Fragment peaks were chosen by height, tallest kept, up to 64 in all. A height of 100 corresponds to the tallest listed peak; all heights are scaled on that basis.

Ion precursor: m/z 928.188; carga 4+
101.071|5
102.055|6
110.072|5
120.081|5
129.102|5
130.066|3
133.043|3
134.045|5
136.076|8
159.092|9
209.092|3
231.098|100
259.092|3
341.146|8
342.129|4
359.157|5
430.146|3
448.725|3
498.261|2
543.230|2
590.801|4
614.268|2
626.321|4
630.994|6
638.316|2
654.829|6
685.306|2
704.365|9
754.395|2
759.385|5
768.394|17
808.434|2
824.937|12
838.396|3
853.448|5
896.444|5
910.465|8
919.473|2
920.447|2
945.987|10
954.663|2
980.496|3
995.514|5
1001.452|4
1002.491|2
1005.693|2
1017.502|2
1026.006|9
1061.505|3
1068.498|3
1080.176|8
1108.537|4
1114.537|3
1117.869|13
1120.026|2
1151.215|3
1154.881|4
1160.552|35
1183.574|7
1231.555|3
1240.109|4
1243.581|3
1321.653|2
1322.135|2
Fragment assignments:
y1 134.045
y2 231.098
y3 359.157
y10 1231.555
b6 759.385
b7 896.444
b7^2+ 448.725
b8 995.514
b8^2+ 498.261
b10^2+ 590.801
b11^2+ 626.321
b12^2+ 654.829
b13^2+ 704.365
b14^2+ 768.394
b15^2+ 824.937
b16^2+ 853.448
b17^2+ 910.465
b18^2+ 945.987
b18^3+ 630.994
b19^2+ 1026.006
b21^2+ 1183.574
b22^2+ 1240.109
b28^3+ 1080.176
b29^3+ 1117.869
b30^3+ 1160.552
y3-H2O 341.146
y3-NH3 342.129
Q immonium 101.071
E immonium 102.055
H immonium 110.072
C(cam) immonium 133.043
Y immonium 136.076
W immonium 159.092
Candidate: REC[+57.0215]ISIHVGQAGVQIGNAC[+57.0215]WELYC[+57.0215]LEHGIQPD
Estimated confidence: secure
PTMs: carbamidomethylation on C3, carbamidomethylation on C19 and carbamidomethylation on C24; Intensity explained: 79%; Cleavages seen: 19 of 31; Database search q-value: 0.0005; Measured neutral mass: 3708.723 Da

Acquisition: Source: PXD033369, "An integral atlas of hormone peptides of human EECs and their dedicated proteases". organism=Homo sapiens. Recorded for this sample: genotype: PCSK1 and PCSK2 double knockout. The peptides result from digestion with trypsin. Which instrument? Orbitrap Exploris 480.